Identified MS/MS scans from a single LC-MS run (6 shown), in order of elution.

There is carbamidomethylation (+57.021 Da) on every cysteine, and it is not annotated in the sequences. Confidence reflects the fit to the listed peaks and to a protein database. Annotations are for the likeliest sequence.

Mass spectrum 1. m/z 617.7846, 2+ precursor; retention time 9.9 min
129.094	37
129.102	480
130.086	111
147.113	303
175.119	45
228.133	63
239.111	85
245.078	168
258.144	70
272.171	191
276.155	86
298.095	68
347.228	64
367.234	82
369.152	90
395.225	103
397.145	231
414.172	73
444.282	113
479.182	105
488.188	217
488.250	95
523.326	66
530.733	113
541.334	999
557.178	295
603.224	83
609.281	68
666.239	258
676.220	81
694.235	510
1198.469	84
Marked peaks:
y1 +K 147.113
y3 +SI 347.228
y4 +P 444.282
y5 +P 541.334
y8++ +HCH 488.250
b4 397.145
b5 +C 557.178
b6 +H 694.235
b9++ +PPS 488.188
y1-H2O 129.102
y1-NH3 130.086
y5-H2O 523.326
b6-H2O 676.220
b9-H2O++ 479.182
a4 369.152
a6 666.239
int HC 298.095
int PPSI 395.225
Assignment: SGDHCHPPSIK - 99%

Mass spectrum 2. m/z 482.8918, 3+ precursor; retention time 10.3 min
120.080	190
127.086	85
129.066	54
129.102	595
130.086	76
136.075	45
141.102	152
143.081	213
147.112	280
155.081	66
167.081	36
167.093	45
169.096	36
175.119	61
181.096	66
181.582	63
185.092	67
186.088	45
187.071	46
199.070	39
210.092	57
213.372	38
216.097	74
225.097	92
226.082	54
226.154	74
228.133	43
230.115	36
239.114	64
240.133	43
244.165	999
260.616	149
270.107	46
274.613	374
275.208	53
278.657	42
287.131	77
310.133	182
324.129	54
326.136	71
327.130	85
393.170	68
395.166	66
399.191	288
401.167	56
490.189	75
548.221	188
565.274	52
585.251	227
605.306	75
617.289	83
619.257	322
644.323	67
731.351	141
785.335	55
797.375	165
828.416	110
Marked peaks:
y1 +K 147.112
y2 +P 244.165
y6 644.323
y7 +S 731.351
y8 +P 828.416
b2 +HS 225.097
b3++ +H 181.582
b4++ +G 210.092
b5 +E 548.221
b5++ 274.613
b6 +A 619.257
b6++ 310.133
y1-H2O 129.102
y1-NH3 130.086
y2-H2O 226.154
b4-H2O 401.167
b8-H2O 785.335
b8-H2O++ 393.170
int AP-CO 141.102
int PS-H2O 167.081
int AP 169.096
int PS 185.092
int GE 187.071
int HGE 324.129
int HGEA 395.166
int PSVDAD 585.251
Assignment: HSHGEAPSVDADPK - 99%

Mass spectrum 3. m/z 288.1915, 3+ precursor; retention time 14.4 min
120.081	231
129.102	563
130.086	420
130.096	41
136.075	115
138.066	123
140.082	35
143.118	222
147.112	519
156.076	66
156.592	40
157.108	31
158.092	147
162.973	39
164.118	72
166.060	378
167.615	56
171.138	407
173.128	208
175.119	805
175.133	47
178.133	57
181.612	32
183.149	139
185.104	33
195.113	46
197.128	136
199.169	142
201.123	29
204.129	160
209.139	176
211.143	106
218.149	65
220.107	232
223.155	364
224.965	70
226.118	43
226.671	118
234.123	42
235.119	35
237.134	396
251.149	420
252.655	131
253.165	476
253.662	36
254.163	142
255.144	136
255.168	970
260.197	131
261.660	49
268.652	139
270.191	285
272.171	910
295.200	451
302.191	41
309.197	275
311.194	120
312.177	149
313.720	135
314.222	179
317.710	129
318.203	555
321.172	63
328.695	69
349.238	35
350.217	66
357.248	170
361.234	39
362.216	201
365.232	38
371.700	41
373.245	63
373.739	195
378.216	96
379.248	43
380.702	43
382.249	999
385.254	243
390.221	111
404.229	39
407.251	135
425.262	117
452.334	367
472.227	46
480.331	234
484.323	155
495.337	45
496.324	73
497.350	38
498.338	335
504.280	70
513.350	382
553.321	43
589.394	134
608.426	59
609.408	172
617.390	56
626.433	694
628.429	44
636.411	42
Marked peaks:
y1 +K 147.112
y2 +L 260.197
y3 +P 357.248
y4 +R 513.350
y5 +L 626.433
y5++ 313.720
y6++ +H 382.249
y6+++ 255.168
b2 +VH 237.134
b3 +L 350.217
b4++ +R 253.662
b5++ +P 302.191
y1-H2O 129.102
y1-NH3 130.086
y4-H2O 495.337
y4-NH3 496.324
y5-NH3 609.408
y6-NH3++ 373.739
a2 209.139
int HLR 407.251
int LRPL 480.331
Assignment: VHLRPLK - 99%

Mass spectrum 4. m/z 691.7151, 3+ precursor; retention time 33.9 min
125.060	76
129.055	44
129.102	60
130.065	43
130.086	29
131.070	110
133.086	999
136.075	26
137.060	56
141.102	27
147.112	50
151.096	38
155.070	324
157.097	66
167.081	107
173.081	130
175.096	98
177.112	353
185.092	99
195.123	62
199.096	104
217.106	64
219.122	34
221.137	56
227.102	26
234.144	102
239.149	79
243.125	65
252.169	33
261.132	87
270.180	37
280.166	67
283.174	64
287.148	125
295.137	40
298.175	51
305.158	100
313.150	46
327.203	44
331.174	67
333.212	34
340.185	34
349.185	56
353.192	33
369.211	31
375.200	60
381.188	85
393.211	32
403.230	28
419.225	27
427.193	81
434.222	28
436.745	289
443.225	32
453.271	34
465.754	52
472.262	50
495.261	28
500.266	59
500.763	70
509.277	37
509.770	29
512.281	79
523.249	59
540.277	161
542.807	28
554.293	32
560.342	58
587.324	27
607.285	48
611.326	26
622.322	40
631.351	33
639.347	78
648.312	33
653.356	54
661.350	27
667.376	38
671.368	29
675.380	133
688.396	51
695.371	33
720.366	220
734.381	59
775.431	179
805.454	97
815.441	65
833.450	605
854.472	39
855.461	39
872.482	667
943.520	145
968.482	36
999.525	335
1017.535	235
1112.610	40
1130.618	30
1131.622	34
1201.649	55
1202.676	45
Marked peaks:
y1 +K 147.112
y2 +S 234.144
y3 +V 333.212
y5 +NL 560.342
y6 +Q 688.396
y7 +S 775.431
y8 +P 872.482
y8++ 436.745
y9 +A 943.520
y9++ 472.262
b2 +VG 157.097
b4 +SH 381.188
b6 +PE 607.285
b7 +L 720.366
b8 +L 833.450
b9++ +P 465.754
b10 +S 1017.535
b11 +I 1130.618
b12 +A 1201.649
y1-NH3 130.086
y6-NH3 671.368
y8-H2O 854.472
y8-NH3 855.461
b6-H2O++ 295.137
b8-H2O 815.441
b10-H2O 999.525
b10-H2O++ 500.266
b11-H2O 1112.610
a2 129.102
a4 353.192
a8 805.454
int PS-H2O 167.081
int PS 185.092
int PE 227.102
int LPS-H2O 280.166
int LPS 298.175
int PSQ 313.150
int NLV 327.203
int PEL 340.185
int PSIA 369.211
int PSQN 427.193
int SQNL 443.225
int PELL 453.271
int PSQNL 540.277
int PSQNLV 639.347
b10-H2O++ iso1 500.763
b11 iso1 1131.622
Assignment: VGSHPELLPSIAPSQNLVSK - 99%

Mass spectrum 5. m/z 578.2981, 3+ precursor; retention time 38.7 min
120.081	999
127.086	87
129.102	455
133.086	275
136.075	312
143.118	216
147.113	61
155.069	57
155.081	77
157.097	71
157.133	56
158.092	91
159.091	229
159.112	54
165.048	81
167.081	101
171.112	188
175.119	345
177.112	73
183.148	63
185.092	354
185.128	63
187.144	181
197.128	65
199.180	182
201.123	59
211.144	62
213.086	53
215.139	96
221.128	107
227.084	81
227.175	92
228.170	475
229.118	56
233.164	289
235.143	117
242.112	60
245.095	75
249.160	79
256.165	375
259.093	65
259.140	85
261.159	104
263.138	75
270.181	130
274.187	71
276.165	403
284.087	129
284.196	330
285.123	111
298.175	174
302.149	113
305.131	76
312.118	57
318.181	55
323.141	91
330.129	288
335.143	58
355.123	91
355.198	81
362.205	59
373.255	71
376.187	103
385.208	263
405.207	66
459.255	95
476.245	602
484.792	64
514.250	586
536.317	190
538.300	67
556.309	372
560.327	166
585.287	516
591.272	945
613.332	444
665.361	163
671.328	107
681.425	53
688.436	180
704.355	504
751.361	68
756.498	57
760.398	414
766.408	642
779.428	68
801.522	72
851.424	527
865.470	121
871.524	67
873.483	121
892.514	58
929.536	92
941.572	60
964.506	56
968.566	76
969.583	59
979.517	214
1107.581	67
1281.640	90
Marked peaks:
y1 +R 175.119
y2 +V 274.187
y3 +V 373.255
y4 +Y 536.317
y5 +E 665.361
y6 +T 766.408
y7 +V 865.470
y8 +N 979.517
y9 +Q 1107.581
y11 +SS 1281.640
b2 +[Acetyl]-AA 185.092
b3 +L 298.175
b4 +G 355.198
y1-NH3 158.092
b2-H2O 167.081
a2 157.097
a3 270.181
Imm-Y 136.075
Assignment: [Acetyl]-AALGPSSQNVTEYVVR - 99%

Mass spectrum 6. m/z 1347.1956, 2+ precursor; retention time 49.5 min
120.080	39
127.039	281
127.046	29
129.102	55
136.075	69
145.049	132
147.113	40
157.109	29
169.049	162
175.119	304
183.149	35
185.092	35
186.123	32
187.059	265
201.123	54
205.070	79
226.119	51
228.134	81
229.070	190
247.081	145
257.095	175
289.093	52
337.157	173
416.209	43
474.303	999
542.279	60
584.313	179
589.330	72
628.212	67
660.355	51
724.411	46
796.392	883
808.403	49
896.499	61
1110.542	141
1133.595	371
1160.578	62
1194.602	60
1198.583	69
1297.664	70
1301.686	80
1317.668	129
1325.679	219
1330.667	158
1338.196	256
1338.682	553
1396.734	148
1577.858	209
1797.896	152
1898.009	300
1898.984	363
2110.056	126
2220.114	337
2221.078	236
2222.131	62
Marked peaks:
y1 +R 175.119
y4 +VSL 474.303
y5 +D 589.330
y6 +A 660.355
y8 +HV 896.499
y18 1898.009
y20 +PD 2110.056
y21++ +R 1133.595
b2 +VQ 228.134
b5 +AER 584.313
b7 +PD 796.392
b11 1198.583
b12 +V 1297.664
b13 +V 1396.734
b17 1797.896
b21 2220.114
b21++ 1110.542
y1-H2O 157.109
b23-H2O++ 1194.602
parent-H2O++ 1338.196
parent-NH3++ 1338.682
int SL 201.123
Assignment: VQAERPDTMLGVVCGALHVADVSLR - 99%

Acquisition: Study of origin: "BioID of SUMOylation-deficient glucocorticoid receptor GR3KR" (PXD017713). Sample from Homo sapiens. Sample details: strain: Flp-In 293 T-REx; material: cells; genotype: BirA*-GR3KR SUMOylation-deficient glucocorticoid receptor (K277,293,703R), tetracycline-inducible; treatment: dexamethasone; time: 6 h; extract: Strep-Tactin biotin pull-down. The sample was digested using trypsin. How were the spectra acquired? On LTQ Orbitrap Elite, using HCD.